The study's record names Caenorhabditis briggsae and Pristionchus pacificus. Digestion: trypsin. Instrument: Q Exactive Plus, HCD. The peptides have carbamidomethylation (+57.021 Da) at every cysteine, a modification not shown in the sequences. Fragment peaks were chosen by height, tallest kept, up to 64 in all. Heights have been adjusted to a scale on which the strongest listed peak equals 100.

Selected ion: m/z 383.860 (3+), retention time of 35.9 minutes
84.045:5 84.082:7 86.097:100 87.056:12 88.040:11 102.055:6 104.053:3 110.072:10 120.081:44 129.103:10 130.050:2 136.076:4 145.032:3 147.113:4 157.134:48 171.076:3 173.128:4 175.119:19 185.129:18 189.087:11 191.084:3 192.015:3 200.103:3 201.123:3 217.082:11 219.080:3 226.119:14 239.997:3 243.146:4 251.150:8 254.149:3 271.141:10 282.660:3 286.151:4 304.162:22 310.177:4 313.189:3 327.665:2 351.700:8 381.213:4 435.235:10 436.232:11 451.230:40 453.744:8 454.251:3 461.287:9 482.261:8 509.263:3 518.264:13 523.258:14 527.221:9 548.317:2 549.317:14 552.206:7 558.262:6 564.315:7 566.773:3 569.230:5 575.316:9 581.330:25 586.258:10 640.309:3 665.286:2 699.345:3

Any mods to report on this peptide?
Negative.

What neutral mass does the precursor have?
Result 1148.558 Da; calc: (m/z − 1.00728) × 3.

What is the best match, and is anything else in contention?
- NERGELFER - 99%

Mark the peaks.
mz,ion
84.05,imm E-H2O
86.10,imm L/I
87.06,a1
102.06,imm E
120.08,imm F
175.12,y1
226.12,y3++
282.66,y4++
286.15,y2-H2O
304.16,y2
451.23,y3
453.74,y7++
509.26,y8-H2O++
518.26,y8++
558.26,a5
564.32,y4
569.23,b5-NH3
586.26,b5
699.35,b6

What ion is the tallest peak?
Assignment for m/z 86.097: imm L/I, i.e. the immonium ion of leucine or isoleucine.

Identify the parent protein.
Col-46 (WBGene00112425, A0A2A6CC04, Pristionchus pacificus), residues 510 to 518.

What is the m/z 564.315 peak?
At m/z 564.315 the ion is y4, which denotes the last 4 residues (LFER), charge 1+.